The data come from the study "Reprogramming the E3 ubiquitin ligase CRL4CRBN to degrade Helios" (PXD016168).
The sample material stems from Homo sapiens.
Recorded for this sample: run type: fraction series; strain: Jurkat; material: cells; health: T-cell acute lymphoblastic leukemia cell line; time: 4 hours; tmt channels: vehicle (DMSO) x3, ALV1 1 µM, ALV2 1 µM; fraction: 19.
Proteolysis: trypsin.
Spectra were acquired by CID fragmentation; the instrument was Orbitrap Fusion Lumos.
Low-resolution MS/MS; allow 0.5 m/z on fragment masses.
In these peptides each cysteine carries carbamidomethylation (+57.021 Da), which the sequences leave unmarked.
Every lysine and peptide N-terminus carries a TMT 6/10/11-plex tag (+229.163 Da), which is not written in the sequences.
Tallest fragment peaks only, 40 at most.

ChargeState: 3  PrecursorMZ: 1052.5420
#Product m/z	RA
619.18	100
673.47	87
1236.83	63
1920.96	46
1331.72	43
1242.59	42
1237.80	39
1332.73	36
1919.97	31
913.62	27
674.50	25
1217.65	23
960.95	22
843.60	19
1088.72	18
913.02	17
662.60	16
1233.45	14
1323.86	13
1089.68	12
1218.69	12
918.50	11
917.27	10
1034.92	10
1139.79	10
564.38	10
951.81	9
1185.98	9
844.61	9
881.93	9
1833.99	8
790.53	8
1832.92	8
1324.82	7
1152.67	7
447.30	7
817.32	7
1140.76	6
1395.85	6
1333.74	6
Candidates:
#1 MDSNIQGIENPGFEASPPAQGIPEAK (probable, 90%)
PTMs: only the fixed ones
Elemental formula: C132[13C]8H221N33[15N]2O45S
Calculated monoisotopic mass: 3154.6011 Da
Matched intensity: 93%
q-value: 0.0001
Protein: V-type immunoglobulin domain-containing suppressor of T-cell activation (VSIR, Q9H7M9)
Observed mass: 3154.604 Da
Order taken from the database: M1-I5, G7-I8, P11-F13, E14-A15, P18-Q20, P23-E24, A25-K26
Fragment assignments:
m/z 447.30: y2
m/z 619.18: y10^2
m/z 662.60: y11^2
m/z 673.47: y4
m/z 674.50: y4 M+1
m/z 790.53: b5
m/z 817.32: b13^2
m/z 843.60: y6
m/z 844.61: y6 M+1
m/z 913.02: y16^2
m/z 917.27: b15^2
m/z 918.50: b6
m/z 951.81: b16-H2O^2
m/z 960.95: b16^2 or y17-H2O^2
m/z 1034.92: y18^2
m/z 1088.72: b8
m/z 1089.68: b8 M+1
m/z 1139.79: y9
m/z 1140.76: y9 M+1
m/z 1185.98: b21^2
m/z 1217.65: b9
m/z 1218.69: b9 M+1
m/z 1233.45: b22-H2O^2
m/z 1236.83: y10
m/z 1237.80: y10 M+1
m/z 1242.59: b22^2
m/z 1323.86: y11
m/z 1324.82: y11 M+1
m/z 1331.72: b10
m/z 1332.73: b10 M+1
m/z 1832.92: b15
m/z 1833.99: b15 M+1
m/z 1919.97: b16
m/z 1920.96: b16 M+1